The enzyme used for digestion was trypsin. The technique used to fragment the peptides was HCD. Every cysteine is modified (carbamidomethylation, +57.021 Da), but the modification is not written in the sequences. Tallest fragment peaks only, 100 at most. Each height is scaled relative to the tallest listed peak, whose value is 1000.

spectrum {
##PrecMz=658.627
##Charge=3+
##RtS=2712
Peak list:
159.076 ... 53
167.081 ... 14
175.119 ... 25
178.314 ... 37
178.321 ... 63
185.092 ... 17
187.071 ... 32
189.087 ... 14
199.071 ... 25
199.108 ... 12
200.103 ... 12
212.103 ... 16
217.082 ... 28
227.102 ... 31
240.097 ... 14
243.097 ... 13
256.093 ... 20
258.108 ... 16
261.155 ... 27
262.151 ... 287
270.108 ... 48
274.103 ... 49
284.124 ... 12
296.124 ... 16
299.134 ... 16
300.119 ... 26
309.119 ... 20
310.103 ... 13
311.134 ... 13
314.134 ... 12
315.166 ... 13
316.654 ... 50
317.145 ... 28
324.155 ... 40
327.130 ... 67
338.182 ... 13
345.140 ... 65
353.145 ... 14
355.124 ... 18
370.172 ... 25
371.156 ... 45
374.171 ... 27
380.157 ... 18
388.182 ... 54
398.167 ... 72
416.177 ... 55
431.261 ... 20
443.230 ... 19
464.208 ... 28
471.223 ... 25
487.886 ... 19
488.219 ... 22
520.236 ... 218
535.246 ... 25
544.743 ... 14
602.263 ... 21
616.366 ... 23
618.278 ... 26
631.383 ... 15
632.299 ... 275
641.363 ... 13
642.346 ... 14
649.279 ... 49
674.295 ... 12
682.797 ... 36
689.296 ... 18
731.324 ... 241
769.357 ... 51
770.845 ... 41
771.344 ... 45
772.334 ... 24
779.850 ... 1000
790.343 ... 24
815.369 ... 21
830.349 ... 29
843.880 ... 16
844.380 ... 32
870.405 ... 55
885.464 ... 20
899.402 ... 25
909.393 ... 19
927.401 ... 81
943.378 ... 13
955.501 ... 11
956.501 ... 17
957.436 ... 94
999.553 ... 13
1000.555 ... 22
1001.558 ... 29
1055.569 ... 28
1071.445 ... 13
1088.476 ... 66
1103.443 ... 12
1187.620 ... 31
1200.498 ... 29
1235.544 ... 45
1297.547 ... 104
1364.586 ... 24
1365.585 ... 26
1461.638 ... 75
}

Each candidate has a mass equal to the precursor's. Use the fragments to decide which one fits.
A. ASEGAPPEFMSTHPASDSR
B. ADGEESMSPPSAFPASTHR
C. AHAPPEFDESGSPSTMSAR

A, sequence ASEGAPPEFMSTHPASDSR. The b and y ion matches total 23 for A, 2 for B and 1 for C.

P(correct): 99%
Matched peaks:
779.850  y14++
262.151  y2
632.299  y6
731.324  y13++
957.436  y9
1461.638  y13
398.167  b5-H2O
327.130  b4-H2O
1088.476  y10
345.140  b4
416.177  b5
870.405  y8
388.182  a5
159.076  b2
769.357  y7
316.654  y6++
274.103  int. SEG
270.108  b3-H2O
1235.544  y11
371.156  int. PASD
771.344  y14-NH3++
770.845  y14-H2O++
324.155  int. PPE
682.797  y12++
187.071  int. EG
227.102  int. PE
217.082  int. SE
464.208  y4
317.145  a4
374.171  int. PEF
1365.585  y12 iso1
618.278  y11++
535.246  y5
199.071  int. SE-H2O
899.402  y17-H2O++
175.119  y1
471.223  int. PPEF
1364.586  y12
790.343  b16-H2O++
815.369  y15++
602.263  int. PPEFM
256.093  int. SEG-H2O
689.296  int. PPEFMS
258.108  int. EGA
843.880  y16++
544.743  y10++
189.087  int. ST
240.097  int. EGA-H2O
1071.445  y10-NH3
199.108  int. PE-CO